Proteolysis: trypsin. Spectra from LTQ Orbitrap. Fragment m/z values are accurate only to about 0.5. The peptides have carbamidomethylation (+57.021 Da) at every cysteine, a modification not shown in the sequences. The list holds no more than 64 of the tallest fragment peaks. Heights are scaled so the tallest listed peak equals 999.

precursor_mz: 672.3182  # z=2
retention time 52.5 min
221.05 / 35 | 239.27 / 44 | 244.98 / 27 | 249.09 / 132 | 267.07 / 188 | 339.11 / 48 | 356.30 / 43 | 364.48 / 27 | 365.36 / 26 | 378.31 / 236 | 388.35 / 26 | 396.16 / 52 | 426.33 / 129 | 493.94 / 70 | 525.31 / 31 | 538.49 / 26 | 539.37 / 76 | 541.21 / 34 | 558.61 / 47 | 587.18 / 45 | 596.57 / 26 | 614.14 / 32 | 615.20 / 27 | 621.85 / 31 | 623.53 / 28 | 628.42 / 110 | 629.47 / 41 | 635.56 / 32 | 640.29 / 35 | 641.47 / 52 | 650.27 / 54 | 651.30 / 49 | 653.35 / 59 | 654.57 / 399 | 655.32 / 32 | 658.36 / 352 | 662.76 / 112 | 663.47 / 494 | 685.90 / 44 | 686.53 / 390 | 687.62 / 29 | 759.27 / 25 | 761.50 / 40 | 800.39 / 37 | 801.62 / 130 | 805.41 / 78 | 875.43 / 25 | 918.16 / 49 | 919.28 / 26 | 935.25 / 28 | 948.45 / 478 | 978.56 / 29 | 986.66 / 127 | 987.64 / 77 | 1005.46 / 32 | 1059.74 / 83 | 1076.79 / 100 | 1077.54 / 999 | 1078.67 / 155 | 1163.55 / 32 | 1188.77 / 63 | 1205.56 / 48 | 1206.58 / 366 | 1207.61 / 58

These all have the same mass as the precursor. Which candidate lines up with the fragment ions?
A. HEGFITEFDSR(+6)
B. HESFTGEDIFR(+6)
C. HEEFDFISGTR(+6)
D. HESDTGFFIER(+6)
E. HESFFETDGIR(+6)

Candidate C. Count of matched b and y ions: 7 for A, 5 for B, 15 for C, 6 for D and 6 for E.

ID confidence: very strong
Fragment annotation: 239.27 = a2; 249.09 = b2-H2O; 267.07 = b2; 339.11 = y3; 378.31 = b3-H2O; 396.16 = b3; 426.33 = y4; 525.31 = b4-H2O; 640.29 = b5-H2O; 658.36 = b5; 663.47 = parent-H2O^2; 686.53 = y6; 687.62 = y6 M+1; 801.62 = y7; 805.41 = b6; 948.45 = y8; 1005.46 = b8; 1059.74 = y9-H2O; 1077.54 = y9; 1078.67 = y9 M+1; 1163.55 = b10; 1188.77 = y10-H2O; 1206.58 = y10; 1207.61 = y10 M+1